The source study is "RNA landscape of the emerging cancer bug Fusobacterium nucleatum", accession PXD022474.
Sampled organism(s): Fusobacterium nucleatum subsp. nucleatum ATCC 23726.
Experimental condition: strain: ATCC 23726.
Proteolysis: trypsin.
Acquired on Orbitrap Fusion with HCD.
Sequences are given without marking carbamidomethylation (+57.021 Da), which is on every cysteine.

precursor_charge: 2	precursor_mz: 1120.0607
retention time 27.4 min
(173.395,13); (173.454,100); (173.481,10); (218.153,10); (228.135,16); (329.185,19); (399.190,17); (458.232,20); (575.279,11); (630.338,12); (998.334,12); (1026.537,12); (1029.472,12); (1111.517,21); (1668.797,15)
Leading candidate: INTEISGGSGVITGNYTVEEAK (strong)
Formula: C95H155N25O37
Calculated mass: 2238.1016 Da
Error: +2.4 ppm
Matched intensity: 34%
Backbone bonds with an ion: 6 of 21
From protein: Protein translocase subunit SecD (secD, D5RBP1)
Ions assigned: 218.153 y2, 228.135 b2, 329.185 b3, 458.232 b4, 1111.517 y10, 1668.797 y17